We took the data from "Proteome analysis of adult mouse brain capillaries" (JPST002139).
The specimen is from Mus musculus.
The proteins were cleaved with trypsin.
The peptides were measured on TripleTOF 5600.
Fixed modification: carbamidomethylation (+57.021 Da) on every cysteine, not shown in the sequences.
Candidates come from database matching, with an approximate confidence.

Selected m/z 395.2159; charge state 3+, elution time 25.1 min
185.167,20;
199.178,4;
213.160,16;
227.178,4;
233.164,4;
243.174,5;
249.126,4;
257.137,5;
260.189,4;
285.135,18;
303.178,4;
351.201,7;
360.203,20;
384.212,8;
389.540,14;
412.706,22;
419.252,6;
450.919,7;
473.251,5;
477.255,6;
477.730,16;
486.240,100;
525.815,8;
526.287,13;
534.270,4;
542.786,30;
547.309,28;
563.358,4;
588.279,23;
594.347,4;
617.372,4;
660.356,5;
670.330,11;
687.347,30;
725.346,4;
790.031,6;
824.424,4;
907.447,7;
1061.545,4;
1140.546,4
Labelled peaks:
- 486.240: y9(2+)
- 542.786: y10(2+)
- 687.347: y7
- 588.279: y6
- 412.706: y8(2+)
- 185.167: a2
- 360.203: y4
- 285.135: int FH
- 213.160: b2
- 477.730: y9-NH3(2+)
- 389.540: precursor-NH3(3+)
- 670.330: y7-NH3
- 824.424: y8
- 303.178: y3
- 534.270: y10-NH3(2+)
Rank 1: VLFHVNNGAGR (confidence 99%)
Molecular formula: C52H82N18O14
Theoretical neutral mass: 1182.6258 Da
Precursor error: +0.1 ppm
Bonds covered: 7 of 10
Neutral mass: 1182.626 Da
Order not shown by the fragments: A9-R11